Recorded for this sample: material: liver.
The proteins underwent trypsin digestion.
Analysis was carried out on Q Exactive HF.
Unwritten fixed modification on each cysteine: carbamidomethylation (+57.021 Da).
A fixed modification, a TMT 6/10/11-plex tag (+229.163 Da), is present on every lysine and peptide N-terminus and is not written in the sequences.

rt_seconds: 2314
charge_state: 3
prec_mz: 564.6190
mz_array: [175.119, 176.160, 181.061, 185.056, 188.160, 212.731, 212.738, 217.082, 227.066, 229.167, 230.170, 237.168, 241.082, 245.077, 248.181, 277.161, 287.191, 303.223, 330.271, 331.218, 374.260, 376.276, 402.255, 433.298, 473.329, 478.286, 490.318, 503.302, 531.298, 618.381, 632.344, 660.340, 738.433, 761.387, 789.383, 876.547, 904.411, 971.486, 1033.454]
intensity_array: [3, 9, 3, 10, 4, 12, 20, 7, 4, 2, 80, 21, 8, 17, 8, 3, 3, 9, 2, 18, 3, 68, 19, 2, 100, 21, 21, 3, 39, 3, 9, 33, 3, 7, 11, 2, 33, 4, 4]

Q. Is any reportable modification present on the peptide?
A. Modifications to report: none.

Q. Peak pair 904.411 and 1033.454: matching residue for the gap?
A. Gap of 129.043 observed, consistent with residue mass 129.043 for glutamate (E).

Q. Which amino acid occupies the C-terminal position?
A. Lysine, i.e. K.

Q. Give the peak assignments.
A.
m/z 473.329: y2
m/z 230.170: whole tag
m/z 376.276: y1
m/z 531.298: b3
m/z 904.411: b6
m/z 660.340: b4
m/z 237.168: y2^2+
m/z 402.255: b2
m/z 331.218: b1
m/z 245.077: internal ED
m/z 789.383: b5
m/z 632.344: a4
m/z 303.223: a1
m/z 761.387: a5
m/z 217.082: internal ED-CO
m/z 227.066: internal ED-H2O
m/z 1033.454: b7
m/z 374.260: a2
m/z 503.302: a3

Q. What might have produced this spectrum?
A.
1. TAEEEDEADPK (very high)